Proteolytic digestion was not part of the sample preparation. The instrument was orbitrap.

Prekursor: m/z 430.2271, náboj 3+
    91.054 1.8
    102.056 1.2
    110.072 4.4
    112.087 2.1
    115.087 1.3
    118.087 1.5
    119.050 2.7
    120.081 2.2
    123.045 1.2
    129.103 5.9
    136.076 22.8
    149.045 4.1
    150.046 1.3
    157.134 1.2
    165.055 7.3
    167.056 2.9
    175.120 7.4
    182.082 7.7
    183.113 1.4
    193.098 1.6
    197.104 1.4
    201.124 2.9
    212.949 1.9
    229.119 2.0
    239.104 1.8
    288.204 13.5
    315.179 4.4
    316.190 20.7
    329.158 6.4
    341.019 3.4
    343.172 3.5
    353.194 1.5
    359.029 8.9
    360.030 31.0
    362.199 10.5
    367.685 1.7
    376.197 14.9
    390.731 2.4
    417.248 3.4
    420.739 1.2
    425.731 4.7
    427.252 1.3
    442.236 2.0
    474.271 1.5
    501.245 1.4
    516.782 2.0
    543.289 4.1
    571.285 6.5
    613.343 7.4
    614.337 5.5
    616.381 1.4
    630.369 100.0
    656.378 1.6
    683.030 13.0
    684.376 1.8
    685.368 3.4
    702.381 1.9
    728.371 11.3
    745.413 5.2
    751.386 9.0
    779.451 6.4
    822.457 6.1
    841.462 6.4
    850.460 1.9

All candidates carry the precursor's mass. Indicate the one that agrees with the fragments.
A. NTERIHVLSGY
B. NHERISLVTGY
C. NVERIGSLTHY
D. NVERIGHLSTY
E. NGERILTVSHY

Result: A, NTERIHVLSGY. Totals of matched b and y ions: 8 for A, 4 for B, 1 for C, 1 for D and 1 for E.

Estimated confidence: 99%
What each peak is: 182.08 is y1, 239.10 is y2, 501.25 is b4, 614.34 is b5, 751.39 is b6, 376.20 is b6(2+), 850.46 is b7, 425.73 is b7(2+), 367.69 is b6-NH3(2+), 516.78 is b9-H2O(2+), 822.46 is a7, 102.06 is immonium E, 110.07 is immonium H, 112.09 is immonium R-NH3, 136.08 is immonium Y